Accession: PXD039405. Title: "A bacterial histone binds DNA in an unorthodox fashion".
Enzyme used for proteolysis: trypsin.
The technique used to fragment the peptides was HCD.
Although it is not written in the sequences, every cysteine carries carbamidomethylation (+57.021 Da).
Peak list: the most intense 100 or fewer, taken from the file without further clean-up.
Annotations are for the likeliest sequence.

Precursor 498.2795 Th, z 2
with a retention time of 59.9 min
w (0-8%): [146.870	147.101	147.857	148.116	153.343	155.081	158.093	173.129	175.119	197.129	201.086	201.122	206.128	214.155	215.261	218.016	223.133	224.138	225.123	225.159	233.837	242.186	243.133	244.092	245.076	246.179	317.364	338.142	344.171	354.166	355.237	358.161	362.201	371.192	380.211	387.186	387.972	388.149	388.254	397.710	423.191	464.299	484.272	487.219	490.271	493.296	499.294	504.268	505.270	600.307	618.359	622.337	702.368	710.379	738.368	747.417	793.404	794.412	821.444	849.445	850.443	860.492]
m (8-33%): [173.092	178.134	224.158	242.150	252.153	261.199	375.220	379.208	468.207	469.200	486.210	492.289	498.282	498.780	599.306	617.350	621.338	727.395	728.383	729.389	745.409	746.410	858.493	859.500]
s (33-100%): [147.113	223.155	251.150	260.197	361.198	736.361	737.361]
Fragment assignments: 147.11 y1 +K, 260.20 y2 +L, 375.22 y3 +D, 504.27 y4 +E, 617.35 y5 +L, 745.41 y6 +Q, 858.49 y7 +I, 251.15 b2 +HI, 379.21 b3 +Q, 492.29 b4 +L, 621.34 b5 +E, 736.36 b6 +D, 849.45 b7 +L, 242.19 y2-H2O, 727.40 y6-H2O, 728.38 y6-NH3, 361.20 b3-H2O, 223.16 a2, 464.30 a4, 498.28 parent++, 214.16 internal-IQ-CO, 225.12 internal-LE-H2O, 242.15 internal-IQ, 243.13 internal-LE, 245.08 internal-ED, 358.16 internal-LED, 371.19 internal-QLE, 484.27 internal-IQLE, 148.12 y1 isotope, 224.16 a2 isotope, 225.16 a2 2nd isotope, 252.15 b2 isotope, 261.20 y2 isotope, 362.20 b3-H2O isotope, 380.21 b3 isotope, 493.30 b4 isotope, 498.78 parent++ isotope, 505.27 y4 isotope, 618.36 y5 isotope, 622.34 b5 isotope, 729.39 y6-NH3 isotope, 737.36 b6 isotope, 738.37 b6 2nd isotope, 746.41 y6 isotope, 747.42 y6 2nd isotope, 850.44 b7 isotope, 859.50 y7 isotope
Candidate peptides:
#1 HIQLEDLK (confident)
Modified residues: none | Precursor error: -0.3 ppm | Bond coverage: 7 of 7 | Species: Bdellovibrio bacteriovorus | Residues whose order the peaks leave open: none